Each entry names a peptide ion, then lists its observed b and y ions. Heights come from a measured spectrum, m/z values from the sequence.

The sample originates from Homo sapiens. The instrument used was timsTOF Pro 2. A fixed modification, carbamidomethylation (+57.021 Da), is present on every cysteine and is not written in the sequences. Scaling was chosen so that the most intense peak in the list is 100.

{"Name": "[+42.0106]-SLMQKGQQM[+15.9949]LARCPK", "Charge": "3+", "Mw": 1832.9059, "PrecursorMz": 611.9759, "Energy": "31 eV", "MZ": [243.134,560.297,602.800,666.847,687.349,715.866,730.877,795.881,796.397,1019.513], "ab": [74.9,43.8,100.0,41.7,67.9,79.2,64.2,59.9,52.9,31.0], "ion": ["b2","y4","y10²⁺","y11²⁺","b6","b12²⁺","y12²⁺","b13²⁺","y13²⁺","y8"]}

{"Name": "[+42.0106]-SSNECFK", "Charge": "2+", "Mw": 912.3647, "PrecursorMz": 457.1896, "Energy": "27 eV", "MZ": [331.125,454.212,583.254,697.297,784.329], "ab": [15.9,4.1,35.9,57.3,100.0], "ion": ["b3","y3","y4","y5","y6"]}

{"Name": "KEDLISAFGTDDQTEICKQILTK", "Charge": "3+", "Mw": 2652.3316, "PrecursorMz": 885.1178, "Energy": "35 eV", "MZ": [361.245,373.172,486.256,599.340,730.482,757.409,890.513,904.477,948.972,1028.007,1062.547,1084.549,1090.512,1132.639,1141.091,1147.054,1177.573,1198.604,1203.597,1263.126], "ab": [77.4,100.0,59.9,64.1,21.8,33.8,6.3,44.4,77.4,45.8,80.3,60.5,57.8,39.4,36.6,71.8,20.4,54.9,42.3,34.5], "ion": ["y3","b3","b4","b5","y6","b7","y7","b8","y16²⁺","y18²⁺","b10","y19²⁺","b19²⁺","y9","y20²⁺","b20²⁺","b11","y21²⁺","b21²⁺","y22²⁺"]}

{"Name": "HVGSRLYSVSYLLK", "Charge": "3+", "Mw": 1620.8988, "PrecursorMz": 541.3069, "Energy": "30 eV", "MZ": [260.197,405.242,500.272,543.316,543.788,623.376,625.320,681.862,693.393,722.445,742.927,999.537,1085.624,1086.569,1249.632], "ab": [30.5,29.3,63.6,52.7,42.7,28.4,46.0,46.9,58.2,10.9,100.0,24.3,31.0,20.5,3.8], "ion": ["y2","y7²⁺","b9²⁺","y9²⁺","b10²⁺","y5","b11²⁺","b12²⁺","y12²⁺","y6","y13²⁺","b9","y9","b10","b11"]}

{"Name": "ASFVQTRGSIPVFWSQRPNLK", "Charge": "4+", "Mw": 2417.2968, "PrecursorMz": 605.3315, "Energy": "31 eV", "MZ": [260.197,306.145,467.741,471.293,514.785,588.320,622.343,627.394,634.320,637.854,686.380,755.452,814.949,842.484,847.442,934.474,943.523,1007.553,1028.564,1047.558,1144.611,1175.632,1274.700,1371.753], "ab": [27.8,21.3,24.4,35.7,62.5,62.7,29.1,19.9,19.7,29.7,100.0,23.4,19.7,54.1,20.5,12.1,26.5,22.3,13.9,16.3,27.6,36.7,7.6,8.7], "ion": ["y2","b3","b9²⁺","y4","y8²⁺","y9²⁺","b12²⁺","y5","b6","y10²⁺","y11²⁺","y6","y14²⁺","y7","b8","b9","y16²⁺","y17²⁺","y8","b10","b11","y9","y10","y11"]}

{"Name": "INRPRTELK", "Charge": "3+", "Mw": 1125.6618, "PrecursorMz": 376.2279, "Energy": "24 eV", "MZ": [260.197,319.198,372.224,384.235,434.243,450.275,490.785,507.296,637.389,646.388,743.441,867.480], "ab": [26.7,29.7,35.8,26.2,100.0,56.4,6.1,28.7,31.9,11.5,7.8,22.1], "ion": ["y2","b5²⁺","y6²⁺","b3","b7²⁺","y7²⁺","b8²⁺","y8²⁺","b5","y5","y6","b7"]}

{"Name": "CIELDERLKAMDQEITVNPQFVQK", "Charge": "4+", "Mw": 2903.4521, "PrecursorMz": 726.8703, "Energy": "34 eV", "MZ": [274.122,373.713,374.240,430.735,515.255,516.249,521.308,530.793,579.303,631.276,649.367,737.855,746.420,860.462,866.406,874.438,922.948,959.531,973.471,1023.006,1060.579,1080.027,1359.676,1474.703], "ab": [48.1,41.4,42.0,100.0,78.4,53.1,72.2,82.7,67.9,34.0,34.6,54.9,64.2,71.0,53.7,41.4,47.5,53.1,74.7,61.7,34.0,59.9,25.3,35.2], "ion": ["b2","y6²⁺","y3","y7²⁺","b8²⁺","b4","y4","y9²⁺","b9²⁺","b5","y5","b12²⁺","y6","y7","b14²⁺","y15²⁺","b15²⁺","y8","b16²⁺","b17²⁺","y9","b18²⁺","b11","b12"]}

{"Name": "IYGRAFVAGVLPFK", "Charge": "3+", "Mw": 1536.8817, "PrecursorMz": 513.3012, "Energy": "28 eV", "MZ": [277.155,294.181,334.176,354.695,391.234,404.229,504.318,517.793,561.314,603.386,631.374,660.408,708.383,712.906,731.445,807.451,830.513,878.488,935.510,1034.578,1147.662], "ab": [47.5,33.5,33.9,56.1,82.9,35.8,23.7,47.1,25.7,23.0,100.0,69.6,79.0,83.6,44.4,59.9,32.3,23.4,33.1,83.3,23.0], "ion": ["b2","y2","b3","b6²⁺","y3","b7²⁺","y4","b10²⁺","b5","y5","y12²⁺","y6","b6","y13²⁺","y7","b7","y8","b8","b9","b10","b11"]}